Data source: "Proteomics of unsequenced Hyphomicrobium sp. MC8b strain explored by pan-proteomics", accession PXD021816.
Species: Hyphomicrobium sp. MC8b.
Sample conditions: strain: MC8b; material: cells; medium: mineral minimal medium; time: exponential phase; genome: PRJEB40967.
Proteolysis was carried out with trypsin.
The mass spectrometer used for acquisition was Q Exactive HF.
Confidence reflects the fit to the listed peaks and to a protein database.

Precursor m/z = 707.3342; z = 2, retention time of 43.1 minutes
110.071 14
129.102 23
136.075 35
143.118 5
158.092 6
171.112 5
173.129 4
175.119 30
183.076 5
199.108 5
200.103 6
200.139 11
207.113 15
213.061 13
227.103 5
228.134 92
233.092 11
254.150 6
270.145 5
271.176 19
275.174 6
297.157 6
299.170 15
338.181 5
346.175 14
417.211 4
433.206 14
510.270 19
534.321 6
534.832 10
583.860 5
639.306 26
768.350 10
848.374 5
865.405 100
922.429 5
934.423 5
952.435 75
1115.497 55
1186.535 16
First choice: GGLAYSPEQ(+0.98)ATYR [99%]
Elemental formula: C62H92N16O22; Precursor error: -2.4 ppm; Cleavages seen: 9 of 12; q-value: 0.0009; Measured neutral mass: 1412.654 Da; Stretches of unproven order: G1-L3, A10-T11
Matched peaks:
110.071 14 n/a
129.102 23 n/a
136.075 35 Imm-Y
143.118 5 int. GL-CO
158.092 6 y1-NH3
171.112 5 int. GL
173.129 4 n/a
175.119 30 y1
183.076 5 n/a
199.108 5 int. PE-CO
200.103 6 n/a
200.139 11 a3
207.113 15 n/a
213.061 13 n/a
227.103 5 int. PE
228.134 92 b3
233.092 11 n/a
254.150 6 n/a
270.145 5 n/a
271.176 19 a4
275.174 6 n/a
297.157 6 n/a
299.170 15 b4
338.181 5 y2
346.175 14 n/a
417.211 4 n/a
433.206 14 y7^2
510.270 19 y4
534.321 6 n/a
534.832 10 n/a
583.860 5 n/a
639.306 26 y5
768.350 10 y6
848.374 5 y7-NH3
865.405 100 y7
922.429 5 n/a
934.423 5 y8-H2O
952.435 75 y8
1115.497 55 y9
1186.535 16 y10